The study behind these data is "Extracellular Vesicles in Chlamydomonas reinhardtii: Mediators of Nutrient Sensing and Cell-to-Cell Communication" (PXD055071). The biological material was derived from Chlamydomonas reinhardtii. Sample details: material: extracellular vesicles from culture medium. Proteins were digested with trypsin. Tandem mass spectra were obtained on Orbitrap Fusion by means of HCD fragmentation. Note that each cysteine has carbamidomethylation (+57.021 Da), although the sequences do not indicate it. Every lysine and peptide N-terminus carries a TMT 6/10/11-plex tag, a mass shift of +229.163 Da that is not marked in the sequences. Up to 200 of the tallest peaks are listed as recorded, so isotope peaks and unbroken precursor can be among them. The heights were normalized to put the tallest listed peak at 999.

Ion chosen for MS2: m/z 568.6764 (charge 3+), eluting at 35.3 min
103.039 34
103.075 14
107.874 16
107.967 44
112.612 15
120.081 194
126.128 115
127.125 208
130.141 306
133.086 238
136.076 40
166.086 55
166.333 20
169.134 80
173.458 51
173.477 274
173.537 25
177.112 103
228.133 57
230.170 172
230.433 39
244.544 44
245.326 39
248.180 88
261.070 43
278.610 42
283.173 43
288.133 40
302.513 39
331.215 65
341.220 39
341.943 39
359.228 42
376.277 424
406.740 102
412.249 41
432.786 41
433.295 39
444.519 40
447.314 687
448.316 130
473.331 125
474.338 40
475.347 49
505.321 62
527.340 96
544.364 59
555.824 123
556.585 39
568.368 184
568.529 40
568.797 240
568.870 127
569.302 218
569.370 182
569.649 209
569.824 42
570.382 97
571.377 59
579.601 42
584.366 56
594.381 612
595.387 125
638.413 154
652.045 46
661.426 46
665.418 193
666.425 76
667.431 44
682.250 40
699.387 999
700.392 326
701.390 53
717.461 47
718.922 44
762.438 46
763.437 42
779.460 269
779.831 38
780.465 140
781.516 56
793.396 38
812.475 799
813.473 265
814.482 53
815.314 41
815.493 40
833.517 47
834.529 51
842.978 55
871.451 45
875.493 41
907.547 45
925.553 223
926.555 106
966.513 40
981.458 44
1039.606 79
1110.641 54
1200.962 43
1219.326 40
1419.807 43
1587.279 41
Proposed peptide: TPVGDILNAFAK
Confidence: near certain, 99%
PTMs: only the fixed ones
Monoisotopic mass: 1703.0024 Da
Precursor error: +2.9 ppm
Order taken from the database: P2-V3
Fragment annotation: 376.277 (y1) | 447.314 (y2) | 594.381 (y3) | 665.418 (y4) | 779.460 (y5) | 331.215 (b1) | 527.340 (b3) | 584.366 (b4) | 699.387 (b5) | 812.475 (b6) | 925.553 (b7) | 1039.606 (b8) | 1110.641 (b9) | 762.438 (y5-NH3) | 907.547 (b7-H2O) | 228.133 (int LN) | 341.220 (int ILN) | 120.081 (imm. F) | 230.170 (tag ion) | 126.128 (tag reporter) | 127.125 (tag reporter) | 130.141 (tag reporter) | 448.316 (y2 isotope) | 595.387 (y3 isotope) | 666.425 (y4 isotope) | 667.431 (y4 2nd isotope) | 700.392 (b5 isotope) | 701.390 (b5 2nd isotope) | 763.437 (y5-NH3 isotope) | 780.465 (y5 isotope) | 813.473 (b6 isotope) | 814.482 (b6 2nd isotope) | 926.555 (b7 isotope)